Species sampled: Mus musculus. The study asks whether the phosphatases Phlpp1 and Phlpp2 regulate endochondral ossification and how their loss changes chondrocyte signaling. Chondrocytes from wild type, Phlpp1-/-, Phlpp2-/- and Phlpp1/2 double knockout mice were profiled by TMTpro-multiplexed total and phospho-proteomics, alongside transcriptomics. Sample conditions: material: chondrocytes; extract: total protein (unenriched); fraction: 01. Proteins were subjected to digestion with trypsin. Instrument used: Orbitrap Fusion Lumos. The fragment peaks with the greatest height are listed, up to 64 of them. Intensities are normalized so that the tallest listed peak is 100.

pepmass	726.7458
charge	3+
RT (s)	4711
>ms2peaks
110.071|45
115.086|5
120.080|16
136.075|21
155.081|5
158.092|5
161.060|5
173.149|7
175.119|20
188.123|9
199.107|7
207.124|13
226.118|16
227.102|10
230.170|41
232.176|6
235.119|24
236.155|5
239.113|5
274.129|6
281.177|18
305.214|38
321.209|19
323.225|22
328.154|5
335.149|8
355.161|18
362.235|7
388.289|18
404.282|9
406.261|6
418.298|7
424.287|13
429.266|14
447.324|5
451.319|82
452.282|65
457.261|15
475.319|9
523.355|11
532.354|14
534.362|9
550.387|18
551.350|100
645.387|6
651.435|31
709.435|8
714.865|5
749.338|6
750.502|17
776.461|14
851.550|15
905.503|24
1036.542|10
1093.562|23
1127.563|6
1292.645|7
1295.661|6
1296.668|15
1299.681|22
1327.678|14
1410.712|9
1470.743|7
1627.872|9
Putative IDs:
1. (+304.21)-FVPQEMGPHTVTVK(+304.21) [secure]
Modifications: a TMTpro tag on the N-terminus and a TMTpro tag on K14
Cleavages seen: 11 of 13
From protein: Filamin-C (Flnc, Q8VHX6)
Organism: Mus musculus
Neutral mass: 2177.216 Da
Annotated peaks:
ion	m/z
y(1)	451.319
y(2)	550.387
y(3)	651.435
y(4)	750.502
y(5)	851.550
y(12)	1627.872
b(1)	452.282
b(2)	551.350
b(4)	776.461
b(5)	905.503
b(6)	1036.542
b(7)	1093.562
b(9)	1327.678
b(10)(2+)	714.865
b(10)-18	1410.712
a(1)	424.287
a(2)	523.355
a(9)	1299.681
int. GP	155.081
int. PH-28	207.124
int. PQ	226.118
int. PH	235.119
int. HT	239.113
int. PQE	355.161
imm. H	110.071
imm. F	120.080
tag ion	305.214